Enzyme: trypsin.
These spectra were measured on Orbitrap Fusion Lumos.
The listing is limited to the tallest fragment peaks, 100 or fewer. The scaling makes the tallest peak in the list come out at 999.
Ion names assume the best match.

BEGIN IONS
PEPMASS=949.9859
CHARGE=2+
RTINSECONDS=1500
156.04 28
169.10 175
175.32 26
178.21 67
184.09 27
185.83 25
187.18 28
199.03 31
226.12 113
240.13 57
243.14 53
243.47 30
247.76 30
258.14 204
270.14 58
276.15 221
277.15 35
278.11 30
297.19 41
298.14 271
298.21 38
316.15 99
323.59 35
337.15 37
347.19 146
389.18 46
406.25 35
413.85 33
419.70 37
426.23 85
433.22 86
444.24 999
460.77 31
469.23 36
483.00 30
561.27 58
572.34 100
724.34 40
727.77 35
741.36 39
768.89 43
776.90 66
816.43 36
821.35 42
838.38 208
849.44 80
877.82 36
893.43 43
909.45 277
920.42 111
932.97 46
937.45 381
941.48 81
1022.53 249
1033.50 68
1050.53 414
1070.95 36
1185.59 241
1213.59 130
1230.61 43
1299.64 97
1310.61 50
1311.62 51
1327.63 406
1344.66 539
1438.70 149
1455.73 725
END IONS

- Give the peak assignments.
  276.15 = y2 +EK, 347.19 = y3 +A, 444.24 = y4 +P, 572.34 = y5 +K, 849.44 = y7 +YN, 433.22 = b3 +RFE, 561.27 = b4 +Q, 724.34 = b5 +Y, 838.38 = b6 +N, 937.45 = b7 +V, 469.23 = b7++, 1050.53 = b8 +I, 1213.59 = b9 +Y, 1327.63 = b10 +N, 1455.73 = b11 +K, 776.90 = b12++ +P, 258.14 = y2-H2O, 426.23 = y4-H2O, 821.35 = b6-NH3, 920.42 = b7-NH3, 1033.50 = b8-NH3, 1310.61 = b10-NH3, 1438.70 = b11-NH3, 909.45 = a7, 1022.53 = a8, 1185.59 = a9, 1299.64 = a10, 941.48 = p-NH3++, 169.10 = internal PA, 243.14 = internal NK, 277.15 = internal IY, 278.11 = internal YN, 297.19 = internal KPA, 298.14 = internal PAE, 1311.62 = b10-NH3 isotope

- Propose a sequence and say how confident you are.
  {"RFEQYNVIYNKPAEK": "99%"}

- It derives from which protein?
  Glyoxalase/bleomycin resistance protein/dioxygenase (Fjoh_4183, A5FC80), residues 98 to 112.

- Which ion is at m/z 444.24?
  The ion y4 gives the peak at m/z 444.24; it corresponds to the last 4 residues (PAEK), charge 1+.

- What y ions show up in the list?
  y2, y3, y4, y5 and y7.

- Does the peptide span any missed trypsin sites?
  Uncut after R1; total 1.